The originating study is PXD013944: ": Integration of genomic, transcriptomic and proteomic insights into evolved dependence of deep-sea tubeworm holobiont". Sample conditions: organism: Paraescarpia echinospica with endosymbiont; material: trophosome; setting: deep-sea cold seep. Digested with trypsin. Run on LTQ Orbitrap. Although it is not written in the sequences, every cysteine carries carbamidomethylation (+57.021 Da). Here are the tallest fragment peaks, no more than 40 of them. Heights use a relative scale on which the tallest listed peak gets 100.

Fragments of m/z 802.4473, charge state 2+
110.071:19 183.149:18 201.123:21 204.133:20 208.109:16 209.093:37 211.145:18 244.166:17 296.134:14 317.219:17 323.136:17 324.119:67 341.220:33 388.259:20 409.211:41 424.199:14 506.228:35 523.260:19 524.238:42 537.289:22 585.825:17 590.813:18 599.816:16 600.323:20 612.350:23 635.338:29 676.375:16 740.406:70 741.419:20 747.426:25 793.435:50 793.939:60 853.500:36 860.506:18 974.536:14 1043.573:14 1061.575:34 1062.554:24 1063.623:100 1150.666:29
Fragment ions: y2 (204.133), y3 (317.219), y4 (388.259), y6 (612.350), y8 (740.406), y9 (853.500), y11 (1063.623), y12 (1150.666), b2-H2O (208.109), b2-NH3 (209.093), b3-H2O (323.136), b3-NH3 (324.119), b5-H2O (523.260), b5-NH3 (524.238), b10-H2O (974.536), b11-H2O (1061.575), b11-NH3 (1062.554), b12-H2O++ (599.816), b13-H2O++ (635.338), prec-H2O++ (793.435), prec-NH3++ (793.939), int. PL-CO (183.149), int. LS (201.123), int. PL (211.145), H immonium (110.071), b12-H2O++ 13C (600.323)
Leading candidate: QPDLSPLIGASHALGK
Certainty: firm, 99%
PTMs: none; Formula: C71H118N20O22; Matched intensity: 73%; Measured neutral mass: 1602.880 Da